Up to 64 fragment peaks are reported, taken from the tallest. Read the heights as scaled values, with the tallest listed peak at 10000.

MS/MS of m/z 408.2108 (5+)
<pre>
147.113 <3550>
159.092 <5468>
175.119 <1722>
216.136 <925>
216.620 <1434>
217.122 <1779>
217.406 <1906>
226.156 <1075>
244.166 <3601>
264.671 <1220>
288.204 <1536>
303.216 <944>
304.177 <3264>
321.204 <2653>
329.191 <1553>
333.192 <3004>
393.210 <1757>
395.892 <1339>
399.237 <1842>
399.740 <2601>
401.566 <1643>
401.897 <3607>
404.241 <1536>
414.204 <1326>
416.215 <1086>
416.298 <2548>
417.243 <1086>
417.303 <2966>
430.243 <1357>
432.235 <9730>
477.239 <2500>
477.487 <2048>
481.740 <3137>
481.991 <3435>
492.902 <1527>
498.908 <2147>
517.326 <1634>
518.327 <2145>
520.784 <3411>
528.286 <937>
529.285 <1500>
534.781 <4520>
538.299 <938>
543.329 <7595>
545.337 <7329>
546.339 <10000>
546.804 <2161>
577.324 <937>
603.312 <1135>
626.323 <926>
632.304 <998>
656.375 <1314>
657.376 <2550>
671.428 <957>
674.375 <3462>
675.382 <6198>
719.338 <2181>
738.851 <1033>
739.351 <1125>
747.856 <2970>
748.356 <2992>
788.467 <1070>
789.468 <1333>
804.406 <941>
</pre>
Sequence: IEDRGNLRNIHSSDWPK - 0.90
Mods: none | Monoisotopic mass: 2036.0188 Da | Intensity explained: 15% | Cleavages seen: 6 of 16 | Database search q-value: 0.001 | Protein: RNA transcription, translation and transport factor protein (RTRAF, Q9CQE8) | Position in protein: 42-58 | Species: Mus musculus | Precursor neutral mass: 2036.018 Da | Order not shown by the fragments: I1-N9, I10-H11, S13-D14
Assignments:
- 147.11: y1
- 244.17: y2
- 430.24: y3
- 632.30: y5
- 719.34: y6
- 534.78: b9²⁺
- 804.41: b14²⁺
- 226.16: y2-H2O
- 159.09: imm W

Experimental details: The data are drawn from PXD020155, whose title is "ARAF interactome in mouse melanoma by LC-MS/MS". The sample under study is from Mus musculus. Recorded for this sample: strain: NRAS-mutated mouse melanoma cells; material: cultured melanoma cells; medium: HAM F-12 with 10% fetal bovine serum; extract: anti-ARAF immunoprecipitation, on-bead tryptic digest. Peptides were produced with trypsin as the protease. Spectra were acquired by HCD fragmentation; the instrument was Q Exactive HF-X.